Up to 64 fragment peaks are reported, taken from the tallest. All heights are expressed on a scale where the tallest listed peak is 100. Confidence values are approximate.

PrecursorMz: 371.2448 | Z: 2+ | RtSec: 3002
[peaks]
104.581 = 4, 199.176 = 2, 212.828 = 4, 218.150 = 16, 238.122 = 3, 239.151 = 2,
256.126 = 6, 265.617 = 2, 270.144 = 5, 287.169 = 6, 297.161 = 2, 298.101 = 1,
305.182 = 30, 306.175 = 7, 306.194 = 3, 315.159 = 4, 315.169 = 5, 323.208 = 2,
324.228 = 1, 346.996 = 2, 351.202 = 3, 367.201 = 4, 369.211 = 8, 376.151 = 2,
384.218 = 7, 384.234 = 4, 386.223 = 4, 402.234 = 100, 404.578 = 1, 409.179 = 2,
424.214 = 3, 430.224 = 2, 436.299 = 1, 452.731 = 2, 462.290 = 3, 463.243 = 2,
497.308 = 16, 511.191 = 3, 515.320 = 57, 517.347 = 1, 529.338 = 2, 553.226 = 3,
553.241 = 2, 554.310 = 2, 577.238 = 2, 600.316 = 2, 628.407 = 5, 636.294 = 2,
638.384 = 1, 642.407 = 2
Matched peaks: y4 at 402.23, y5 at 515.32, y3 at 305.18, y5-H2O at 497.31, y2 at 218.15, int(LPSA) at 369.21, y4-H2O at 384.22, y3-H2O at 287.17, y6 at 628.41, y6-NH3(2+) at 306.19, int(ILP) at 324.23
Peptide call: LILPSAK
Chance of being right: 99%
Modifications: none; Molecular formula: C35H64N8O9; Calculated mass: 740.4796 Da; Explained intensity: 70%; Protein match: Dolichyl-diphosphooligosaccharide--protein glycosyltransferase subunit 1 (ost1, Q10176); Protein positions: 156-162; Species: Schizosaccharomyces pombe; Residues whose order the peaks leave open: A6-K7

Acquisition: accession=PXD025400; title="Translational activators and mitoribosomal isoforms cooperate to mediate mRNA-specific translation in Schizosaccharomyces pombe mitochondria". organism=Schizosaccharomyces pombe 927. Conditions of this sample: material: mitochondria; extract: anti-cMyc immunoprecipitate. Cleaved with trypsin. Spectra from timsTOF Pro.